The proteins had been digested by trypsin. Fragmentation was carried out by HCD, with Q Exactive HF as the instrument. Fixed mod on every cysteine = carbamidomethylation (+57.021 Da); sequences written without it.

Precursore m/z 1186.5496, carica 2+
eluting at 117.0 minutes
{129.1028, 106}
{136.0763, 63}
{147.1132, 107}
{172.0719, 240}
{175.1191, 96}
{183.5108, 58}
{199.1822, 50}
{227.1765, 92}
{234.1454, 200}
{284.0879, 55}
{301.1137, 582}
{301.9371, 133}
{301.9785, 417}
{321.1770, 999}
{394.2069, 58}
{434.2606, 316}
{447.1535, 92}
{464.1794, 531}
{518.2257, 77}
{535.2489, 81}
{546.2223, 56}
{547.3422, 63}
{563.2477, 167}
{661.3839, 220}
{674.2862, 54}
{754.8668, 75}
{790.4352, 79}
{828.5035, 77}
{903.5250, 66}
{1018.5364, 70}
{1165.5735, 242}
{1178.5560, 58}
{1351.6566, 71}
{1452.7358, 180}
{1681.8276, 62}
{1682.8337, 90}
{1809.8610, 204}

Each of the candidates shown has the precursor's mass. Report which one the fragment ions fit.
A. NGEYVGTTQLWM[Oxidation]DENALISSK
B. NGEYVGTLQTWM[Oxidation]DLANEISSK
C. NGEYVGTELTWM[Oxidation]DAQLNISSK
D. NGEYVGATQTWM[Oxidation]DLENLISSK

Option D.

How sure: 0.90
Matched peaks:
y1: 147.1132
y2: 234.1454
y3: 321.1770
y4: 434.2606
y5: 547.3422
y6: 661.3839
y7: 790.4352
y8: 903.5250
y9: 1018.5364
y10: 1165.5735
y11: 1351.6566
y14: 1681.8276
y16: 1809.8610
b2: 172.0719
b3: 301.1137
b4: 464.1794
b5: 563.2477
y1-18: 129.1028
b3-17: 284.0879
b4-17: 447.1535
b5-17: 546.2223
b7-17: 674.2862
a5: 535.2489
internal LI-28: 199.1822
internal LI: 227.1765
immonium Y: 136.0763
y14 isotope: 1682.8337